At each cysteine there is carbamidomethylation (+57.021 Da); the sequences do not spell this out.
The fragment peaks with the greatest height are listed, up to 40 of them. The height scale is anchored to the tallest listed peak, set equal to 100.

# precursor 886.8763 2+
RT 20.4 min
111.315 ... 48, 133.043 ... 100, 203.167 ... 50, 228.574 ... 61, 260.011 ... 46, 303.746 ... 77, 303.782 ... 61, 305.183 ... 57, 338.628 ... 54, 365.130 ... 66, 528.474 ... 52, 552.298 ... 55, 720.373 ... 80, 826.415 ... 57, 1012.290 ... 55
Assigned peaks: y5 at 552.30, y7 +PA at 720.37, b3 +FGC at 365.13, imm(C(cam)) at 133.04
Best candidate: FGCCPDSQTPAHGPNK, toss-up
Measured neutral mass: 1771.738 Da

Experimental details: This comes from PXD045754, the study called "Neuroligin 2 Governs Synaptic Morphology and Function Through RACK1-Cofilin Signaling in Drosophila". Species sampled: Drosophila melanogaster. Experimental condition: extract: affinity pull-down. Proteolysis: trypsin. These are HCD spectra acquired on Q Exactive.